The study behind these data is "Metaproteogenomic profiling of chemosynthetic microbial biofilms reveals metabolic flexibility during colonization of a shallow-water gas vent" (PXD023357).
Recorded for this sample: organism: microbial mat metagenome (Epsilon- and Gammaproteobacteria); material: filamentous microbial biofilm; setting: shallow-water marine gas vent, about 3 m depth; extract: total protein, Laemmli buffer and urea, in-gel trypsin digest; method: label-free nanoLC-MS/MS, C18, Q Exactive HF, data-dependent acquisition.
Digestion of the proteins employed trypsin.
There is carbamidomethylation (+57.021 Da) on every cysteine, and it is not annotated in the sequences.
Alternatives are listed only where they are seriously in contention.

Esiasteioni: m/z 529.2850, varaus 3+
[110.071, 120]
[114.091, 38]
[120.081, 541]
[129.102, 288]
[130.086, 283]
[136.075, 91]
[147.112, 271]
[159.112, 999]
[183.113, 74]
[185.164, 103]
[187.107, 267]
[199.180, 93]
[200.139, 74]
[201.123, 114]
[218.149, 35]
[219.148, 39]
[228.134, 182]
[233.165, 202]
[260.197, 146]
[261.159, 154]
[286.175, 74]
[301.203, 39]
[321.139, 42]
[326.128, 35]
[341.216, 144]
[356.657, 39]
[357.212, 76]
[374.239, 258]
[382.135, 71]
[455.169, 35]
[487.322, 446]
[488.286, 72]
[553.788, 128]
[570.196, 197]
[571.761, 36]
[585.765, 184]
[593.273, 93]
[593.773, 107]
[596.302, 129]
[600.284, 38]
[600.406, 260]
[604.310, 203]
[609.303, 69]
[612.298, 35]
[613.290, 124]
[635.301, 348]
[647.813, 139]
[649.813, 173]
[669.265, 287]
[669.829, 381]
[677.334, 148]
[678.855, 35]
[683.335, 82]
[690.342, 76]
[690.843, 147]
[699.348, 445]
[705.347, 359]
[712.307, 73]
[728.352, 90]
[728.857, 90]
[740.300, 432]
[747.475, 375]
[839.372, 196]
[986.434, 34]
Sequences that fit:
#1 GMHEDVAVFIINLK (confidence 99%)
Mods: none
Molecular formula: C72H116N18O20S
Intensity explained: 42%
Backbone bonds with an ion: 11 of 13
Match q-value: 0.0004
Order not shown by the fragments: G1-H3
Peak labels: 110.071 is immonium H, 120.081 is immonium F, 129.102 is y1-H2O, 130.086 is y1-NH3, 147.112 is y1, 260.197 is y2, 326.128 is b3, 341.216 is internal-IIN, 357.212 is y3-NH3, 374.239 is y3, 382.135 is internal-HED, 455.169 is b4, 487.322 is y4, 488.286 is internal-FIIN, 570.196 is b5, 600.406 is y5, 669.265 is b6, 712.307 is a7, 740.300 is b7, 747.475 is y6, 839.372 is b8, 986.434 is b9